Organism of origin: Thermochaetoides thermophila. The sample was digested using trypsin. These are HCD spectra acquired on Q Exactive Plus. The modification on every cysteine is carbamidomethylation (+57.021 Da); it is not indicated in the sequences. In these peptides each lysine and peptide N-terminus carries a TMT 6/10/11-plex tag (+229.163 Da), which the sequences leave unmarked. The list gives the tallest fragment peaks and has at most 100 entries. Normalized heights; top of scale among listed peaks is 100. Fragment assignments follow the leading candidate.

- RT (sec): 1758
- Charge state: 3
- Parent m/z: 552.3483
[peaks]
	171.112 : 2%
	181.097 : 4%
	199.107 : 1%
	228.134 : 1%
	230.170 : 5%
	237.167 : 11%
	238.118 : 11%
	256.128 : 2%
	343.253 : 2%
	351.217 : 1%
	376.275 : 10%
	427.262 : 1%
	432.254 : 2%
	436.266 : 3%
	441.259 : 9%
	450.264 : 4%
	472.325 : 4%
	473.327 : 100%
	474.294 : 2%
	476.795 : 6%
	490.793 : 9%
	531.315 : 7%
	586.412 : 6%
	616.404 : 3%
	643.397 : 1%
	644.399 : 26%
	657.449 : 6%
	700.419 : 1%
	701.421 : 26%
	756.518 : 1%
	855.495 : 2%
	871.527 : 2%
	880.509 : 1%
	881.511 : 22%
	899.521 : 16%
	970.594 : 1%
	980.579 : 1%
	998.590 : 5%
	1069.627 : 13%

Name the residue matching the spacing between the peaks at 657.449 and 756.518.
Gap: 99.069 | Match: valine (V) | Residue mass: 99.068

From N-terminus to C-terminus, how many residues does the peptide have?
Length: 12 residues.

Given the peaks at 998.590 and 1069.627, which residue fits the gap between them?
The interval measures 71.037 and matches alanine (A), residue mass 71.037.

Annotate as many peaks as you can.
m/z 376.275: y1 +K
m/z 473.327: y2 +P
m/z 237.167: y2 2+
m/z 586.412: y3 +I
m/z 657.449: y4 +A
m/z 756.518: y5 +V
m/z 343.253: b1 +I
m/z 474.294: b2 +M
m/z 531.315: b3 +G
m/z 644.399: b4 +I
m/z 701.421: b5 +G
m/z 899.521: b7 +PT
m/z 998.590: b8 +V
m/z 1069.627: b9 +A
m/z 881.511: b7-H2O
m/z 980.579: b8-H2O
m/z 616.404: a4
m/z 871.527: a7
m/z 970.594: a8
m/z 171.112: int GI
m/z 181.097: int PT-H2O
m/z 199.107: int PT
m/z 228.134: int GIG
m/z 238.118: int GPT-H2O
m/z 256.128: int GPT
m/z 230.170: cleaved tag

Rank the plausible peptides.
1. IMGIGPTVAIPK | 0.99

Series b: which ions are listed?
b1, b2, b3, b4, b5, b7, b8 and b9.